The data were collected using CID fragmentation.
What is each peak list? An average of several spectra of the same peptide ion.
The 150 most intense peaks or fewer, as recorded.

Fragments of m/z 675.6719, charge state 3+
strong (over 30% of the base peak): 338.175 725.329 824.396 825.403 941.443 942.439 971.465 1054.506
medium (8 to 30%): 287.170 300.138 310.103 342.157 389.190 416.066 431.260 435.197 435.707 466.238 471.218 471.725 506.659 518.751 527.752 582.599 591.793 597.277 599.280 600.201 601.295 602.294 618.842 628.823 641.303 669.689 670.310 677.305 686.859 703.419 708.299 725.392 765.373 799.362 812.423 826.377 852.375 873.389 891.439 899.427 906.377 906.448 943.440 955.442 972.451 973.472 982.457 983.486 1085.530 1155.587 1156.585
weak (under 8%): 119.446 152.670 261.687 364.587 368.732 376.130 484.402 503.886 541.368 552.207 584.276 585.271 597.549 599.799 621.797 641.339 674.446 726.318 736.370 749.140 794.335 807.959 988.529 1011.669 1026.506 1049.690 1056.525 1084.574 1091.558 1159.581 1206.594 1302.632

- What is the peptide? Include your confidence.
  * EFHAVGSAAALFVQMGAYR (0.98)

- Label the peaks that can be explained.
  338.175 y2, 431.260 int. ALFV, 435.707 b9++, 466.238 y4, 471.218 b10++, 471.725 b10++ iso1, 518.751 b11-H2O++, 527.752 b11++, 584.276 b5, 597.277 y5, 601.295 b12++, 641.303 b6, 708.299 y6-NH3, 725.329 y6, 799.362 b8, 824.396 y7, 825.403 y7 iso1, 852.375 b9-H2O, 941.443 b10, 942.439 b10 iso1, 943.440 b10 iso2, 971.465 y8, 1054.506 b11, 1084.574 y9, 1155.587 y10, 1156.585 y10 iso1

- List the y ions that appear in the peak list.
  y2, y4, y5, y6, y7, y8, y9 and y10.

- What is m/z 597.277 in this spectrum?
  m/z 597.277 represents y5, namely the last 5 residues (MGAYR), charge 1+.